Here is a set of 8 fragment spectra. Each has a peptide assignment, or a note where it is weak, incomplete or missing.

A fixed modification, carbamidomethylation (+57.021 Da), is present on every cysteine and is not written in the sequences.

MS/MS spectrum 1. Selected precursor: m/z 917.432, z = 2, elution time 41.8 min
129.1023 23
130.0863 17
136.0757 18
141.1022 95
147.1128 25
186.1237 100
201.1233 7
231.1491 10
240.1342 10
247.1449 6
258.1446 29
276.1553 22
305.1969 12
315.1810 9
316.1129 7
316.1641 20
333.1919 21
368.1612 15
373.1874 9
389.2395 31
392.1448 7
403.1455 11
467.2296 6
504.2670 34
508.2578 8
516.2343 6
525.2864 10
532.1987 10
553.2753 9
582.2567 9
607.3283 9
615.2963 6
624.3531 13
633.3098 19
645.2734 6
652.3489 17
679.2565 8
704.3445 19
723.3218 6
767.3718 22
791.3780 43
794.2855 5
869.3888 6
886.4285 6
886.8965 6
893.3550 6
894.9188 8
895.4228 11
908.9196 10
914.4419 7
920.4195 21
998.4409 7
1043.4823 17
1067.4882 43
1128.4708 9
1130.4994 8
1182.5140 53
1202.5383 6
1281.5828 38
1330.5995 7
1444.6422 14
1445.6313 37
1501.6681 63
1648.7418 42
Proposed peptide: unassigned
Neutral mass: 1832.849 Da

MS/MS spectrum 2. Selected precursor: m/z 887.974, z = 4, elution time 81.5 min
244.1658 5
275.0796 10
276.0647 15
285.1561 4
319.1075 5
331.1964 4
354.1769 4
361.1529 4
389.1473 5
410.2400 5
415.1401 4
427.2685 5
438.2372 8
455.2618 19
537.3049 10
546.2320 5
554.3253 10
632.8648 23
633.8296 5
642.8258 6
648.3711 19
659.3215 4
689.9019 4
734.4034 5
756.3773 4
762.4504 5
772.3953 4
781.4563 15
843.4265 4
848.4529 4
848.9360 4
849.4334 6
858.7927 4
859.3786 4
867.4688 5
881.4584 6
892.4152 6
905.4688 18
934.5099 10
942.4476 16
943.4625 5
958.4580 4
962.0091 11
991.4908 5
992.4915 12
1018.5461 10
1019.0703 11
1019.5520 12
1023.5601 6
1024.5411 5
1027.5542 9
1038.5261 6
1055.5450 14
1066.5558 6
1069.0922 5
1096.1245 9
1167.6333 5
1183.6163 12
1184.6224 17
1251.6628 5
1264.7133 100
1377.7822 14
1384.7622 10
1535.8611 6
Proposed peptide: no reliable match
Neutral mass: 3547.867 Da

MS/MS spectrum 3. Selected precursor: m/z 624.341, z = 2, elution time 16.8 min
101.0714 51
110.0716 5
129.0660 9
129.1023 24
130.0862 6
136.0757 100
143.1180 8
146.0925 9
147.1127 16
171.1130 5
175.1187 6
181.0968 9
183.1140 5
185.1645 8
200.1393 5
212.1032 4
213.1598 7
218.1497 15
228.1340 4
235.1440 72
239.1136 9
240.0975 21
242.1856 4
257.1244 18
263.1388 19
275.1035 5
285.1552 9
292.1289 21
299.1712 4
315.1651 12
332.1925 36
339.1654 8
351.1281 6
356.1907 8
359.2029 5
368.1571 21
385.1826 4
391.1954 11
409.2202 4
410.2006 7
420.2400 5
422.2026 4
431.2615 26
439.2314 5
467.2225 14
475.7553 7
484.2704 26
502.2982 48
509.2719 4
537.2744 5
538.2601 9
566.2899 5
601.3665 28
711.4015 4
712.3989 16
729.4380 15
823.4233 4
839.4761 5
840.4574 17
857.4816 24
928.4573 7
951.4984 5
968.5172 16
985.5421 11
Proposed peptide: YNAAVQVEVVR - 0.40
Neutral mass: 1246.667 Da
Peak assignments:
101.0714 51 immonium Q
110.0716 5 ?
129.0660 9 ?
129.1023 24 ?
130.0862 6 ?
136.0757 100 immonium Y
143.1180 8 ?
146.0925 9 ?
147.1127 16 ?
171.1130 5 ?
175.1187 6 y1
181.0968 9 ?
183.1140 5 ?
185.1645 8 ?
200.1393 5 ?
212.1032 4 ?
213.1598 7 ?
218.1497 15 ?
228.1340 4 ?
235.1440 72 ?
239.1136 9 ?
240.0975 21 ?
242.1856 4 ?
257.1244 18 int. NAA
263.1388 19 ?
275.1035 5 ?
285.1552 9 ?
292.1289 21 ?
299.1712 4 int. AVQ
315.1651 12 ?
332.1925 36 ?
339.1654 8 ?
351.1281 6 ?
356.1907 8 int. NAAV
359.2029 5 ?
368.1571 21 ?
385.1826 4 ?
391.1954 11 ?
409.2202 4 ?
410.2006 7 ?
420.2400 5 ?
422.2026 4 ?
431.2615 26 ?
439.2314 5 ?
467.2225 14 ?
475.7553 7 ?
484.2704 26 ?
502.2982 48 y4
509.2719 4 ?
537.2744 5 ?
538.2601 9 ?
566.2899 5 ?
601.3665 28 y5
711.4015 4 y6-H2O
712.3989 16 y6-NH3
729.4380 15 y6
823.4233 4 ?
839.4761 5 ?
840.4574 17 ?
857.4816 24 ?
928.4573 7 ?
951.4984 5 ?
968.5172 16 ?
985.5421 11 ?

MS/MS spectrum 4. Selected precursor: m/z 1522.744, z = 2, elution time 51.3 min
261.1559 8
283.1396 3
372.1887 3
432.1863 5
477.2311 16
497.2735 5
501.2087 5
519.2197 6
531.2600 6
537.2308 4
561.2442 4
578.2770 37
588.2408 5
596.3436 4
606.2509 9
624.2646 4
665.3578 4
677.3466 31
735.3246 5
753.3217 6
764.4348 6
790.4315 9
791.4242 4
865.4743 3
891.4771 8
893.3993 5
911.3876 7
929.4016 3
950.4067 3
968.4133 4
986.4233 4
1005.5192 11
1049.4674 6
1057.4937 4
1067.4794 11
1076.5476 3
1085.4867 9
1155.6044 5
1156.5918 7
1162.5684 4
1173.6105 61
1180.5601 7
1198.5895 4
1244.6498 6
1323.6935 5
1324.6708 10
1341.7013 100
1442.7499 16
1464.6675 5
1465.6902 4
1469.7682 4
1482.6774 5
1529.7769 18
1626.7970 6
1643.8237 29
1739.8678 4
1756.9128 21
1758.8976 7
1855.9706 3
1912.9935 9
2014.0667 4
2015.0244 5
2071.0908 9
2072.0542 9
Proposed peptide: no reliable match
Neutral mass: 3043.473 Da

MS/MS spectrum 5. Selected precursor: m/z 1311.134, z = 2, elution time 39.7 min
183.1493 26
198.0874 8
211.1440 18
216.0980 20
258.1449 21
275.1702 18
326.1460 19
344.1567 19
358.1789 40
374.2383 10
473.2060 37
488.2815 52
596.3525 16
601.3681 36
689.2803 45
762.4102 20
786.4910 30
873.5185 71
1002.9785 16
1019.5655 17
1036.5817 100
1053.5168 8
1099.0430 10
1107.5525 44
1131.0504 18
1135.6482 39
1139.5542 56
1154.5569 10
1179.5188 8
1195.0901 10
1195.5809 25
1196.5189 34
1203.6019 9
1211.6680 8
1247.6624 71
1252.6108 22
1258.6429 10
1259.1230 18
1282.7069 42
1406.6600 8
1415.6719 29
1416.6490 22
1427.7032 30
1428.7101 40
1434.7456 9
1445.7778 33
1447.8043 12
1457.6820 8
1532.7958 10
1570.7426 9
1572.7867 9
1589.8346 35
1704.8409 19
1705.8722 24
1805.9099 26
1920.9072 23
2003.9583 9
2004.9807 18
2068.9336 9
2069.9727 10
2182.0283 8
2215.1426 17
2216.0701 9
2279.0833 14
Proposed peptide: none found
Neutral mass: 2620.253 Da

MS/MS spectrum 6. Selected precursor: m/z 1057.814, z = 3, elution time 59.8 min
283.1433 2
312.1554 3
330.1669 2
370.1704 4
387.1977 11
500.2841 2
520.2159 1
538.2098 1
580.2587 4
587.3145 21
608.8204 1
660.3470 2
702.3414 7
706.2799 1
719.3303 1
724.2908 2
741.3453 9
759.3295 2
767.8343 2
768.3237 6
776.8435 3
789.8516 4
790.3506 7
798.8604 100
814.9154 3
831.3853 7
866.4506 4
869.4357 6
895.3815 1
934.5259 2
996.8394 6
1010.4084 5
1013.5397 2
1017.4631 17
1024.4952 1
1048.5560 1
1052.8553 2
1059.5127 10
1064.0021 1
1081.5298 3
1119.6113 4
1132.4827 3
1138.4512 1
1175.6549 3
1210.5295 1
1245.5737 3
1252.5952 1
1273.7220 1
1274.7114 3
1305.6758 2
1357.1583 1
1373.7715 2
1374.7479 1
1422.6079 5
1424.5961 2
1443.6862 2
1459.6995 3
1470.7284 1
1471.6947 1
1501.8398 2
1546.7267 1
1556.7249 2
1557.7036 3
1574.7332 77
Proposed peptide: unidentified
Neutral mass: 3170.420 Da

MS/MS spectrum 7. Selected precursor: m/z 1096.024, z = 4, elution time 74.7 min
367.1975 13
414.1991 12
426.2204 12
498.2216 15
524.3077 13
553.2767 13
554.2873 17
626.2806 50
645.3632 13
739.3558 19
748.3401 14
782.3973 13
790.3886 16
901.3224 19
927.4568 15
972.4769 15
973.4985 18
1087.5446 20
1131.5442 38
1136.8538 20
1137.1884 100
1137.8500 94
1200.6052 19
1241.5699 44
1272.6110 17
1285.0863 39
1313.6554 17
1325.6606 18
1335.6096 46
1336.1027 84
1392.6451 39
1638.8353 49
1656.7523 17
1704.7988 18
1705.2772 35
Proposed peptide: not identified
Neutral mass: 4380.067 Da

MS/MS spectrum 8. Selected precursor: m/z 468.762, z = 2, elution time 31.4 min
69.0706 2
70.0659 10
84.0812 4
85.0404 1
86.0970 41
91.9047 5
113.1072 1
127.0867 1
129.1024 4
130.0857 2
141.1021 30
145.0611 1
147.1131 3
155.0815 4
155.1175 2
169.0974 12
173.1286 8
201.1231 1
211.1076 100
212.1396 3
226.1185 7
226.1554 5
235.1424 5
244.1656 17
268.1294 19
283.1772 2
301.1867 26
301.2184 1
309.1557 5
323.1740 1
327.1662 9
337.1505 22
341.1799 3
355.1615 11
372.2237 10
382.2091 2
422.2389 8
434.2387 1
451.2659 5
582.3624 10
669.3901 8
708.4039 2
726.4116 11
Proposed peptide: unassigned
Neutral mass: 935.509 Da

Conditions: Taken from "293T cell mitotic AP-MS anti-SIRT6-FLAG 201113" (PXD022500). Species of origin: Homo sapiens. The study asks how SIRT6 and the anaphase-promoting complex (APC/C) regulate each other during mitosis. HEK293T cells stably expressing FLAG-tagged SIRT6 or an empty vector were arrested in mitosis with paclitaxel, and anti-FLAG immunoprecipitates were analysed by affinity purification mass spectrometry to find SIRT6 interaction partners. Recorded for this sample: strain: HEK293T; material: cells; treatment: paclitaxel (mitotic arrest); time: mitosis; medium: DMEM with 10% fetal bovine serum; extract: anti-FLAG immunoprecipitation, in-gel digest. Proteins were subjected to digestion with trypsin. Acquired on Q Exactive HF with HCD.